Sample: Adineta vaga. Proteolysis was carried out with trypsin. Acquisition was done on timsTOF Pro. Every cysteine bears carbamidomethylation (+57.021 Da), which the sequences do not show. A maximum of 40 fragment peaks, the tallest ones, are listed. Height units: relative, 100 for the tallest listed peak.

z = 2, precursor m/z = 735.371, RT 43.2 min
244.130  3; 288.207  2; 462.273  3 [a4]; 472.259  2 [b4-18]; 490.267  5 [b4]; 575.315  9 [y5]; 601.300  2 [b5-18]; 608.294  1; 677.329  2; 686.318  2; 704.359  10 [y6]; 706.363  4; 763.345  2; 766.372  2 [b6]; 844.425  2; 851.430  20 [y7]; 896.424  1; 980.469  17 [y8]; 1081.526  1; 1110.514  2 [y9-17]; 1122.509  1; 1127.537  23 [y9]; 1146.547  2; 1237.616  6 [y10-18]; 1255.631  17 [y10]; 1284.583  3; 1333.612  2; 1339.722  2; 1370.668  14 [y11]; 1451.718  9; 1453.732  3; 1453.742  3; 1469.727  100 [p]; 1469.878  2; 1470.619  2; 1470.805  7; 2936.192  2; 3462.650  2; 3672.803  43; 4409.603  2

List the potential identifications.
VDKFEFEGTEIR, probability 99%

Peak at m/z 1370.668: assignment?
The signal at m/z 1370.668 corresponds to y11, namely the last 11 residues (DKFEFEGTEIR), charge 1+.

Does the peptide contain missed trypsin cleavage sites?
Yes, 1; the enzyme did not cut after K3.

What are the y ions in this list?
y5, y6, y7, y8, y9, y10 and y11.